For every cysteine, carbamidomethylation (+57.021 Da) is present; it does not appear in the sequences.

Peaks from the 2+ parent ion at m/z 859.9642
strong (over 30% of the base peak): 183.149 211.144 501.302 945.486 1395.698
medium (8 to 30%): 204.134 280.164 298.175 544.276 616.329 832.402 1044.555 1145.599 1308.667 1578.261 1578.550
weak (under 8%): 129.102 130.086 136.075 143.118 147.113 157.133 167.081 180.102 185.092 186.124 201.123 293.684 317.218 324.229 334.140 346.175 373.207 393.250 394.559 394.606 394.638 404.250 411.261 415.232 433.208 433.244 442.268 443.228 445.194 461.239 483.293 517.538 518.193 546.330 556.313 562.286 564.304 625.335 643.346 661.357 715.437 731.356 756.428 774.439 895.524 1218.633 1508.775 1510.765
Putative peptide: IPISYTVLTDDPSLGK
ID confidence: 99%
Close rivals: none in contention
PTMs: none
Molecular formula: C78H127N17O26
Calculated monoisotopic mass: 1717.9138 Da
Backbone bonds with an ion: 14 of 15
Order taken from the database: I1-P2
Peak labels:
| m/z | ion |
|---|---|
| 129.102 | y1-H2O |
| 130.086 | y1-NH3 |
| 136.075 | imm Y |
| 147.113 | y1 |
| 167.081 | internal PS-H2O |
| 183.149 | a2 |
| 185.092 | internal PS |
| 186.124 | y2-H2O |
| 201.123 | internal IS |
| 204.134 | y2 |
| 211.144 | b2 |
| 280.164 | internal PIS-H2O |
| 298.175 | internal PIS |
| 317.218 | y3 |
| 324.229 | b3 |
| 393.250 | b4-H2O |
| 404.250 | y4 |
| 411.261 | b4 |
| 445.194 | internal LTDD |
| 461.239 | internal PISY |
| 483.293 | y5-H2O |
| 501.302 | y5 |
| 556.313 | b5-H2O |
| 562.286 | internal PISYT |
| 564.304 | y11-H2O^2 |
| 616.329 | y6 |
| 661.357 | internal PISYTV |
| 731.356 | y7 |
| 756.428 | b7-H2O |
| 774.439 | b7 |
| 832.402 | y8 |
| 945.486 | y9 |
| 1044.555 | y10 |
| 1145.599 | y11 |
| 1218.633 | b11 |
| 1308.667 | y12 |
| 1395.698 | y13 |
| 1508.775 | y14 |

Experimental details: Sample source (organism): Schistosoma mansoni. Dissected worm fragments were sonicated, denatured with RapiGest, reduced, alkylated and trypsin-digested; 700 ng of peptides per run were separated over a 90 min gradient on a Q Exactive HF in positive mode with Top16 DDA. Digested with trypsin. Data acquired on Q Exactive HF.